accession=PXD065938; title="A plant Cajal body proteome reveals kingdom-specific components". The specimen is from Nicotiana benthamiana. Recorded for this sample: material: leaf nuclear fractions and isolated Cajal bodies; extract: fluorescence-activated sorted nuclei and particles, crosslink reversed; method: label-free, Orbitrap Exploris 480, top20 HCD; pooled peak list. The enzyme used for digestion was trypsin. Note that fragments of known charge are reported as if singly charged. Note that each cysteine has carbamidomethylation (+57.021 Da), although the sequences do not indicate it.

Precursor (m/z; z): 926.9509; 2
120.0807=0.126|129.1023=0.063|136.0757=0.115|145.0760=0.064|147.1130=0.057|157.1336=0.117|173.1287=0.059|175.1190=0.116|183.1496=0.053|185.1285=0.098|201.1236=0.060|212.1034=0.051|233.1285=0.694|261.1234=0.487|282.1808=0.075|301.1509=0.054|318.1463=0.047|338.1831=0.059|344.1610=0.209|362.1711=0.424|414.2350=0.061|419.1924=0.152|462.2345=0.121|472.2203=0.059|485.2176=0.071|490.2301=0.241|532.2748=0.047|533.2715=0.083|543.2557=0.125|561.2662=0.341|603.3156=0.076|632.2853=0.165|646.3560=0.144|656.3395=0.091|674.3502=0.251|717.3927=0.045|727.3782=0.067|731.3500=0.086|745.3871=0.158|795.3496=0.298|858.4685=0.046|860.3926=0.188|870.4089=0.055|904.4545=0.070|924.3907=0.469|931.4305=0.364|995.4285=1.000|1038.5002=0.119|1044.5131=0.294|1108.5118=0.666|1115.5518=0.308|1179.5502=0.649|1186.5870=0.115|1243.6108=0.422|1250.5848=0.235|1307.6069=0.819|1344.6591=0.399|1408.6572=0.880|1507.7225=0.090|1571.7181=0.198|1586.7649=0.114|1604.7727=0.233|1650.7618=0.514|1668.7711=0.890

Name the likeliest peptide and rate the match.
* LAPYTGAALAEYFM(+15.99)YR, probability 99%

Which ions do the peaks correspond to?
995.4285 y7; 1668.7711 y14; 1408.6572 y12; 1307.6069 y11; 233.1285 int PY-CO; 1108.5118 y8; 1179.5502 y9; 1650.7618 y14-H2O; 261.1234 int PY; 924.3907 y6; 362.1711 int PYT; 1243.6108 y11-CH4SO; 1344.6591 y12-CH4SO; 931.4305 y7-CH4SO; 561.2662 int PYTGAA; 1115.5518 y9-CH4SO; 795.3496 y5; 1044.5131 y8-CH4SO; 674.3502 b7; 490.2301 int PYTGA; 1250.5848 y10; 1604.7727 y14-CH4SO; 344.1610 int PYT-H2O; 1571.7181 y13; 860.3926 y6-CH4SO; 632.2853 y4; 745.3871 b8; 419.1924 int PYTG; 646.3560 a7; 120.0807 imm(F); 157.1336 a2; 175.1190 y1; 1186.5870 y10-CH4SO; 136.0757 imm(Y); 185.1285 b2; 656.3395 b7-H2O; 1507.7225 y13-CH4SO; 731.3500 y5-CH4SO; 603.3156 b6; 282.1808 b3; 485.2176 y3; 727.3782 b8-H2O; 338.1831 y2; 870.4089 y15²⁺; 301.1509 int TGAA; 858.4685 b9; 717.3927 a8